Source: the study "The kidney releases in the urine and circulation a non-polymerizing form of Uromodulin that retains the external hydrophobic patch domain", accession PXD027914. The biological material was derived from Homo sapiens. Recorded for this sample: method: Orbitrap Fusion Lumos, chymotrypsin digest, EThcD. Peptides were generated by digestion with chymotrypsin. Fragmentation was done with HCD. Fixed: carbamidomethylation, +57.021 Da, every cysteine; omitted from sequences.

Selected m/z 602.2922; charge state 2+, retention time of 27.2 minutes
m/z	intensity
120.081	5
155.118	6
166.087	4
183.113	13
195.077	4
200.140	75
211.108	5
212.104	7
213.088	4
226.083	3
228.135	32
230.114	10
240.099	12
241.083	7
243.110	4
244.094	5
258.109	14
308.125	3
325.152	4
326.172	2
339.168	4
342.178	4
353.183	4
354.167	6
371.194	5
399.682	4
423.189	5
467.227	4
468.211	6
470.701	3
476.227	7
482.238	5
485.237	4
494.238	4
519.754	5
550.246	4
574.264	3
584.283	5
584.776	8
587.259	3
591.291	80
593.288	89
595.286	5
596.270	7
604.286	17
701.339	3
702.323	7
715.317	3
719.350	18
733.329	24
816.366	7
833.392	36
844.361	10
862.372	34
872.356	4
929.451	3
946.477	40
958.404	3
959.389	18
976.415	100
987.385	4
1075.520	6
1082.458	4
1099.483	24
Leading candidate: QELNQPRDGF (99%)
Modifications: none | Theoretical neutral mass: 1202.5680 Da | Error: +1.5 ppm | Protein: Plasma serine protease inhibitor (SERPINA5, P05154) | Protein's organism: Homo sapiens | Neutral mass: 1202.570 Da
Explained peaks: immonium F 120.081 | y1 166.087 | internal LN-CO 200.140 | internal LN 228.135 | a2 230.114 | b2-H2O 240.099 | b2-NH3 241.083 | internal NQ 243.110 | b2 258.109 | b3-H2O 353.183 | b3-NH3 354.167 | b3 371.194 | b4-H2O 467.227 | b4-NH3 468.211 | y4-H2O 476.227 | b8-H2O²⁺ 482.238 | b4 485.237 | y4 494.238 | b9²⁺ 519.754 | y5-NH3 574.264 | y5 591.291 | precursor-H2O²⁺ 593.288 | b5-H2O 595.286 | b5-NH3 596.270 | y6-H2O 701.339 | y6-NH3 702.323 | y6 719.350 | y7-NH3 816.366 | y7 833.392 | y8-NH3 929.451 | y8 946.477 | y9 1075.520